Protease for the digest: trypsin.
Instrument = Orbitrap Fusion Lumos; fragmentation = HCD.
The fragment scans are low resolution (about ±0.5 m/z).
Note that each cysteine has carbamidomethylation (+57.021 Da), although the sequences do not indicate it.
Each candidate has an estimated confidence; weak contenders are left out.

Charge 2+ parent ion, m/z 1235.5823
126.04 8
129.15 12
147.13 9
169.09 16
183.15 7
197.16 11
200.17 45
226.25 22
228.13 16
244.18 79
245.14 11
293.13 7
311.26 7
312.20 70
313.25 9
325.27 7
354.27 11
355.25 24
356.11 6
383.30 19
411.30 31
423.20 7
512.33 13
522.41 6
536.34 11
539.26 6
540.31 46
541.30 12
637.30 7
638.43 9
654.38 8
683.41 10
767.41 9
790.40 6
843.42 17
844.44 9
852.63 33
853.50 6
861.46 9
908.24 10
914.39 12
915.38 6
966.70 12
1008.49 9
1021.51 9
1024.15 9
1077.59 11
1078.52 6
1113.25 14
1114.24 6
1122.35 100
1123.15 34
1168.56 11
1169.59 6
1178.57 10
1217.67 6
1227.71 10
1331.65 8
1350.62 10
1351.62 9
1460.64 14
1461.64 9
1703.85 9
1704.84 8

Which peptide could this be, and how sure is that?
NIPVDVEPQKDGTYACFYEPK 99%

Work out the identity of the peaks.
y1 147.13 | y2 244.18 | y4 536.34 | y5 683.41 | y6 843.42 | y7 914.39 | y8 1077.59 | y9 1178.57 | y11 1350.62 | y14 1703.85 | y14++ 852.63 | y16++ 966.70 | y17++ 1024.15 | y19++ 1122.35 | b2 228.13 | b3 325.27 | b5 539.26 | b6 638.43 | b7 767.41 | y1-H2O 129.15 | y2-H2O 226.25 | y3-H2O 355.25 | y12-H2O 1460.64 | y19-H2O++ 1113.25 | b5-NH3 522.41 | b11-H2O 1217.67 | a2 200.17 | y6 13C 844.44 | y7 13C 915.38 | y8 13C 1078.52 | y11 13C 1351.62 | y14 13C 1704.84

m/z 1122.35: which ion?
That peak, m/z 1122.35, is y19++: the last 19 residues (PVDVEPQKDGTYACFYEPK), charge 2+.

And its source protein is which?
Calponin-homology (CH) domain-containing protein (A0A913WYH0), residues 1774 to 1794.

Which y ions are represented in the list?
y1, y2, y4, y5, y6, y7, y8, y9, y11, y14, y16, y17 and y19.

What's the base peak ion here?
The ion at m/z 1122.35 is y19++, corresponding to the last 19 residues (PVDVEPQKDGTYACFYEPK), charge 2+.